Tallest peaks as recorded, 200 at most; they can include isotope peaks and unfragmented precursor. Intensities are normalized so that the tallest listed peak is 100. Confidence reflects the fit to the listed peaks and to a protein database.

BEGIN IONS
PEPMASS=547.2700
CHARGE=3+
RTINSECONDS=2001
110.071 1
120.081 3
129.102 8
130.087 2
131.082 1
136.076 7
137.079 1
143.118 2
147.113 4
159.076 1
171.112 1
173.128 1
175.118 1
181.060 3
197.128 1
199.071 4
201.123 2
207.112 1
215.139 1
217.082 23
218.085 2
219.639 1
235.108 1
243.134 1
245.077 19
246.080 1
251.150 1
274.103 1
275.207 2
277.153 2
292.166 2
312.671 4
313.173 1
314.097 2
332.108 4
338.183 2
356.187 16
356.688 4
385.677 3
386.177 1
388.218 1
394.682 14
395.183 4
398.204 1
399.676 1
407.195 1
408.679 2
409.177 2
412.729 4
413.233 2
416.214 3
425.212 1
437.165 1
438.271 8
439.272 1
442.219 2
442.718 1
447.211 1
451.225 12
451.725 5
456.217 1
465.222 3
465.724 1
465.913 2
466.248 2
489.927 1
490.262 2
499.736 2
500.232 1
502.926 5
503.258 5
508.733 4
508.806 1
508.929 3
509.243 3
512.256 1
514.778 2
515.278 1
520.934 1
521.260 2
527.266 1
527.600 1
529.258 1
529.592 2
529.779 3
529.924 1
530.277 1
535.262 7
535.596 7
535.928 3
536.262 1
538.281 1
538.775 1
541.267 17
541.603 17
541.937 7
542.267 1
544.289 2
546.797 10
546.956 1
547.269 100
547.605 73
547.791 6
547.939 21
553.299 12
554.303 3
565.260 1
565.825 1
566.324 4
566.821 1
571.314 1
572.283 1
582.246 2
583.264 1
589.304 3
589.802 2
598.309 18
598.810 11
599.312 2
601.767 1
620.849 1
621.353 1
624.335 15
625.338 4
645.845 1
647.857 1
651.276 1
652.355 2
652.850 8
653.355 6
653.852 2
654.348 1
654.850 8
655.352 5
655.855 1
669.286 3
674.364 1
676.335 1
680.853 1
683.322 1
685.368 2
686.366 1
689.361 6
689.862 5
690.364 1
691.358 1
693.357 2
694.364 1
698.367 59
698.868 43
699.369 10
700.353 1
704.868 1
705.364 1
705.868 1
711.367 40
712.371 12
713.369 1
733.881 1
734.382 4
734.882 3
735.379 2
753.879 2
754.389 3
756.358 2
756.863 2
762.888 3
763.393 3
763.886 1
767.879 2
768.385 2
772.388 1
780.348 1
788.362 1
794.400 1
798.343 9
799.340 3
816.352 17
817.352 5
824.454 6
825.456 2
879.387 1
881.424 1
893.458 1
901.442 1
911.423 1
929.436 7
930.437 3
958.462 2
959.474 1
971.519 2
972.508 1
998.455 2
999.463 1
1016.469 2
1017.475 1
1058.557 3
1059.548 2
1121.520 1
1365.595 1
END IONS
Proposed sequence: DESLHSFLSADYKK [0.99]
Modifications: none; Calculated mass: 1638.7890 Da; Explained intensity: 79%; Bonds covered: 13 of 13; Measured neutral mass: 1638.788 Da; Residues whose order the peaks leave open: none
Interpreted peaks:
- parent+++, 547.27
- parent+++ iso1, 547.61
- y12++, 698.37
- y12++ iso1, 698.87
- y6+, 711.37
- a2+, 217.08
- parent+++ iso2, 547.94
- b2+, 245.08
- y10++, 598.31
- parent-H2O+++ iso1, 541.60
- b7+, 816.35
- parent-H2O+++, 541.27
- y6++, 356.19
- y5+, 624.34
- y4+, 553.30
- y6+ iso1, 712.37
- y10++ iso1, 598.81
- y12++ iso2, 699.37
- b7-H2O+, 798.34
- y11++, 654.85
- y3+, 438.27
- y1-H2O+, 129.10
- b8+, 929.44
- parent-H2O+++ iso2, 541.94
- imm. Y, 136.08
- y12-H2O++, 689.36
- y7+, 824.45
- y11++ iso1, 655.35
- b7+ iso1, 817.35
- y12-H2O++ iso1, 689.86
- y5++, 312.67
- y6++ iso1, 356.69
- y7++, 412.73
- y1+, 147.11
- b9++, 508.73
- y5+ iso1, 625.34
- b3+, 332.11
- y13+++, 508.93
- b8+ iso1, 930.44
- y4+ iso1, 554.30
- y13++, 762.89
- y9+, 1058.56
- b7-H2O+ iso1, 799.34
- b8++, 465.22
- y9++, 529.78
- y10-H2O++, 589.30
- imm. F, 120.08
- b6+, 669.29
- y13++ iso1, 763.39
- b3-H2O+, 314.10
- y2+, 275.21
- int(SLH), 338.18
- y12+++, 465.91
- b7++, 408.68
- y7+ iso1, 825.46
- b9-H2O++, 499.74
- y10++ iso2, 599.31
- y10-H2O++ iso1, 589.80
- int(SL), 201.12
- b5+, 582.25
- int(YK), 292.17
- y4++, 277.15
- y12+++ iso1, 466.25
- y13-H2O++, 753.88
- y7++ iso1, 413.23
- y1-NH3+, 130.09
- y6-H2O+, 693.36
- b9+, 1016.47
- b9-H2O+, 998.46
- a2+ iso1, 218.09
- b7++ iso1, 409.18
- y8+, 971.52
- y3++, 219.64
- b8-H2O+, 911.42
- int(SAD), 274.10
- b8++ iso1, 465.72
- int(SA), 159.08
- b8-H2O++, 456.22
- y12-H2O++ iso2, 690.36
- int(SL-CO), 173.13
- y9++ iso1, 530.28
- imm. H, 110.07
- y6+ iso2, 713.37
- b2+ iso1, 246.08
- int(SLHS), 425.21
- y3+ iso1, 439.27
- b6-H2O+, 651.28
- y11-H2O++, 645.85
- int(SADY), 437.17
- b9+ iso1, 1017.48
- int(SF-CO), 207.11
- a7+, 788.36
- y5++ iso1, 313.17
- int(SF), 235.11
- b7-H2O++, 399.68
- a8+, 901.44
- y6-H2O+ iso1, 694.36
- parent-H2O+++ iso3, 542.27
- imm. Y iso1, 137.08
- int(SA-CO), 131.08
- int(LH), 251.15
- int(DYK), 407.20
- b9-H2O+ iso1, 999.46
- y11++ iso2, 655.86
- b11++, 601.77
- b12+, 1365.60

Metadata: Fragmentation by HCD. The peptides are synthetic standards.